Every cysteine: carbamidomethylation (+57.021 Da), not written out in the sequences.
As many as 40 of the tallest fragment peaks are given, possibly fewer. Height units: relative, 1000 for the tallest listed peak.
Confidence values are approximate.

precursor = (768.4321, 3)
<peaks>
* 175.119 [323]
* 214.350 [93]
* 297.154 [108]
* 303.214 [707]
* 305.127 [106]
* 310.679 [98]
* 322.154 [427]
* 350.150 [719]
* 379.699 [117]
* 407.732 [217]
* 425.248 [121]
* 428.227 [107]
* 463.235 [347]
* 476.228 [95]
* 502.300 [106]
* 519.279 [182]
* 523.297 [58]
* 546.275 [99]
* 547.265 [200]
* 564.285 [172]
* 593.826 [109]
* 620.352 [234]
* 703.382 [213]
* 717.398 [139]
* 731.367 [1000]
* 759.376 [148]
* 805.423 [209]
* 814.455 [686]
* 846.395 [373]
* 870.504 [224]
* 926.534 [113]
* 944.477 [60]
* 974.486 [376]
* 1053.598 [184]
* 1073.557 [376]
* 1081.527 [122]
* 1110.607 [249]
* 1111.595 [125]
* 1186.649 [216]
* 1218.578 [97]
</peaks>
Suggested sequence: QLGHGAPPPPIKGPAAPPPPPPGR (confidence 0.90)
Precursor error: +2.0 ppm | Explained intensity: 35% | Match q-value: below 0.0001 | Protein match: Neural Wiskott-Aldrich syndrome protein (DPMN_016775, A0A9D4S7H5) | Residues the ladder does not order: Q1-A6, P10-K12, P14-A16, P20-G23
Ion assignments: y1 (175.119) | int GPAA (297.154) | y6++ (310.679) | b8++ (379.699) | y8++ (407.732) | b9++ (428.227) | b5-NH3 (476.228) | int PPPPI (502.300) | y5 (523.297) | b6-H2O (546.275) | b6-NH3 (547.265) | b6 (564.285) | y6 (620.352) | y7 (717.398) | y8 (814.455) | y18++ (870.504) | y11 (1053.598) | y12 (1110.607)
Probably mixed in: WYIVKDPDTDKR, charge 2, m/z 768.40; its peaks: y2 (303.214) | b2 (350.150) | b3 (463.235) | y6 (731.367) | b6 (805.423) | y7 (846.395) | y8 (974.486) | y9 (1073.557) | y10 (1186.649)

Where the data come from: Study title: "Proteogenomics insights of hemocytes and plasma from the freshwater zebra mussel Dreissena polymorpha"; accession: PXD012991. Sampled organism(s): Dreissena polymorpha. The protein sample was treated with trypsin for digestion. MS used: Q Exactive.